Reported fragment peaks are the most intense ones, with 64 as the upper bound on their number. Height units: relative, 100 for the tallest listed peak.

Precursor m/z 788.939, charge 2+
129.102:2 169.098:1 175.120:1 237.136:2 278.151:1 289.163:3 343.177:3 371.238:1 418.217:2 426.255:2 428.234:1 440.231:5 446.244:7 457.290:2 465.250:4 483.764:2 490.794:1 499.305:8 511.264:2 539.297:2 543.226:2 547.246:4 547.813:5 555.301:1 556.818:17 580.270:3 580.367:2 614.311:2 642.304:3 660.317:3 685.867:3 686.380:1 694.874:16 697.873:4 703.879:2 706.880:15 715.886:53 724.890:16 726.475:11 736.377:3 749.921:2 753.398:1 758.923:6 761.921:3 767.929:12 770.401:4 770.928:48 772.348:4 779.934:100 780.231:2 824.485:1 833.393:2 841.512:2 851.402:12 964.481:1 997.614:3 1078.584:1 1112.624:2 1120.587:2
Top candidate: VHLDDRDIRPGRK (prob. 0.98)
Monoisotopic mass: 1575.8594 Da; Intensity explained: 59%; Bond coverage: 8 of 12; Source protein: Proline--tRNA ligase (proS, Q6LZD3); Residues: 312-324; Protein's organism: Methanococcus maripaludis; Neutral mass: 1575.863 Da; Order not shown by the fragments: V1-H2, L3-D4, P10-R12
Peak identities:
129.10	y1-18
237.14	b2
457.29	y4
465.25	b4
490.79	y8-17^2
499.31	y8^2
547.81	y9-18^2
556.82	y9^2
580.27	b5
706.88	b12-18^2
715.89	b12^2
726.48	y6
736.38	b6
779.93	prec-18^2
824.49	y7-17
833.39	b7-18
841.51	y7
851.40	b7
964.48	b8
997.61	y8
1112.62	y9
1120.59	b9

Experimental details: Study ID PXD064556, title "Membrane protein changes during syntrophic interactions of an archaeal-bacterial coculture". Organisms in this study: Nitratidesulfovibrio vulgaris str. Hildenborough and Methanococcus maripaludis S2. Recorded for this sample: treatment: monoculture; material: whole cells; medium: CCMA medium, anaerobic, 37 °C; time: stationary phase. The digest was prepared with trypsin. Precursors were fragmented using HCD; instrument: Orbitrap Exploris 480.